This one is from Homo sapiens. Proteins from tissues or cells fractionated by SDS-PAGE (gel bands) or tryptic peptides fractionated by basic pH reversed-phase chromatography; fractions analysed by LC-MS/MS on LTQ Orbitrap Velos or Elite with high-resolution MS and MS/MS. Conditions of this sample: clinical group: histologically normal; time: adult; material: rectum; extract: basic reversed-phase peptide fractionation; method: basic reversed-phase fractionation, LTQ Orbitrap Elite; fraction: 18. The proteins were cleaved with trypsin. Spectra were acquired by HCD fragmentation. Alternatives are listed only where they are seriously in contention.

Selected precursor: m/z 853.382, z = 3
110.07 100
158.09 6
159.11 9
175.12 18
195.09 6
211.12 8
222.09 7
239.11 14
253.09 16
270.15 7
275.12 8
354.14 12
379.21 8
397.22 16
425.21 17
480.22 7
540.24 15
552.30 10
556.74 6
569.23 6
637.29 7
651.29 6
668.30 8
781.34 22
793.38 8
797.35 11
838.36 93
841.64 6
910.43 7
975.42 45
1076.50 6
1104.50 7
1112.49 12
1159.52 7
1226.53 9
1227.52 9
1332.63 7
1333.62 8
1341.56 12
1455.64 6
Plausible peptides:
- VSTHDQELGHLN(deam)NHHGGSSSSGGSR | 70%
- VSTHDQELGHLNN(deam)HHGGSSSSGGSR | 30%
Source protein: EMILIN-1 (EMILIN1, Q9Y6C2) | Taxon: Homo sapiens
Peaks accounted for (first sequence): 110.07 [immonium H]; 158.09 [y1-NH3+]; 159.11 [a2+]; 175.12 [y1+]; 195.09 [internal-GH]; 211.12 [internal-TH-CO]; 239.11 [internal-TH]; 253.09 [internal-HD]; 270.15 [b3-H2O+]; 275.12 [internal-HH]; 354.14 [internal-THD]; 397.22 [a4+]; 425.21 [b4+]; 480.22 [internal-HLN(deam)N]; 540.24 [b5+]; 556.74 [y12++]; 637.29 [y7+]; 668.30 [b6+]; 781.34 [y9+]; 797.35 [b7+]; 838.36 [y10+]; 910.43 [b8+]; 975.42 [y11+]; 1104.50 [b10+]; 1112.49 [y12+]; 1226.53 [y13+]; 1332.63 [b12+]; 1341.56 [y14+]